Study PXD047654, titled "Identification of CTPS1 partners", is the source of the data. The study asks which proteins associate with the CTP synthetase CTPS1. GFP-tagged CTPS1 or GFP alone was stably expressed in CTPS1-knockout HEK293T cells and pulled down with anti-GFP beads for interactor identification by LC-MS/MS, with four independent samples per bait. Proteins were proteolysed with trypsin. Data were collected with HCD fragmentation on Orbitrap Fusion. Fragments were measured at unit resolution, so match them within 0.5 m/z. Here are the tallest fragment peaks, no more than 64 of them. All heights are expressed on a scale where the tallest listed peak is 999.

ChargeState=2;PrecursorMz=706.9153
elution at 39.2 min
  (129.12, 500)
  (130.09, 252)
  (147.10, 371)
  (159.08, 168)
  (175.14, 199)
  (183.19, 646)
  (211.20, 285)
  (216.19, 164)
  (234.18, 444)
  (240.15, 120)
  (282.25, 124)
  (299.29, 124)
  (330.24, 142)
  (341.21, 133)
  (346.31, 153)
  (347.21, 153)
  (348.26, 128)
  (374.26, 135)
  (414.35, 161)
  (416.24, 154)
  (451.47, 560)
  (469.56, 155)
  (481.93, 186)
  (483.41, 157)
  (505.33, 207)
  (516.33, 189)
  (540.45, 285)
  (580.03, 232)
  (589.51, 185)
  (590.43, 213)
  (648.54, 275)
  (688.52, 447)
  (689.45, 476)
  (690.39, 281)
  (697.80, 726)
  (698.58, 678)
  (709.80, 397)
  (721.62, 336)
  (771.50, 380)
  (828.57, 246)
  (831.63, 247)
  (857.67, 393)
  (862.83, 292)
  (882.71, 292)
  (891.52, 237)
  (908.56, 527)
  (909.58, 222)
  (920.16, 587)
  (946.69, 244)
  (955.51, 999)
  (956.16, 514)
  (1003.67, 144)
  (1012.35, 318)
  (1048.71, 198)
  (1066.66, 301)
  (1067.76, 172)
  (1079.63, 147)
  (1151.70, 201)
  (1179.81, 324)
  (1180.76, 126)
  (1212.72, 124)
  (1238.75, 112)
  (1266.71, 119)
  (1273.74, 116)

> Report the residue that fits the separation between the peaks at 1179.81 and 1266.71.
The distance between the peaks is 86.90, which fits the residue mass of serine (S), 87.03.

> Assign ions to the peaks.
y1-H2O = 129.12, y1 = 147.10, y2-H2O = 216.19, y2 = 234.18, b3 or y3-NH3 = 330.24, y3 = 347.21, b9²⁺ = 483.41, y5 = 505.33, b11²⁺ = 590.43, precursor-H2O²⁺ = 697.80, y8 = 828.57, b8-NH3 = 891.52, b8 = 908.56, b8 13C = 909.58, b10-H2O = 1048.71, b10 = 1066.66, b10 13C = 1067.76, a11 = 1151.70, b11 = 1179.81, b11 13C = 1180.76, a12 = 1238.75, b12 = 1266.71

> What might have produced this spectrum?
NSQVRLPLGTLSK
Match confidence: almost certain
Other possibilities: none

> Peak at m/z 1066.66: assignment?
That peak, m/z 1066.66, is b10: the first 10 residues (NSQVRLPLGT), charge 1+.

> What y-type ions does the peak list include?
y1, y2, y3, y5 and y8.

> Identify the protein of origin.
mRNA cap guanine-N(7) methyltransferase (RNMT, O43148), residues 446 to 458.

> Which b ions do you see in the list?
b8, b9, b10, b11 and b12.